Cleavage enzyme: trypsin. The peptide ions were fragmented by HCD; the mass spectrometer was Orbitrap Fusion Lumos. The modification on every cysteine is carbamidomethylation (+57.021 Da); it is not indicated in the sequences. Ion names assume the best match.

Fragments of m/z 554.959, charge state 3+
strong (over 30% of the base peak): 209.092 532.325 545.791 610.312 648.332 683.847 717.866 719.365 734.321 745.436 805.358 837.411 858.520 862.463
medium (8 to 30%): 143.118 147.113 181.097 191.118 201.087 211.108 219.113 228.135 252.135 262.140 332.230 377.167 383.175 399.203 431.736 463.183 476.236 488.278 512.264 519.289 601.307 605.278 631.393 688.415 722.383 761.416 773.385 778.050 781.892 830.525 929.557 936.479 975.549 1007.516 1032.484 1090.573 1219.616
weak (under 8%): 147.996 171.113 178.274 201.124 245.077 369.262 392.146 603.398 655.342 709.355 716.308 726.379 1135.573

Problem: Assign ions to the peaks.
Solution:
147.113,y1 +K
262.140,y2 +D
377.167,y3 +D
476.236,y4 +V
605.278,y5 +E
734.321,y6 +E
805.358,y7 +A
1032.484,y10 +GGL
369.262,b3 +RVL
532.325,b4 +Y
631.393,b5 +V
688.415,b6 +G
745.436,b7 +G
858.520,b8 +L
929.557,b9 +A
716.308,y6-H2O
603.398,a5
830.525,a8
228.135,internal-GGL

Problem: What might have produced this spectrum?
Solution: RVLYVGGLAEEVDDK
How sure: fairly high, 90%
Probable second peptide in the scan: EPAFEDITLESERK, charge 3, m/z 555.28; its peaks: y4 519.289, y5 648.332, y6 761.416, y7 862.463, y8 975.549, y9 1090.573, y10 1219.616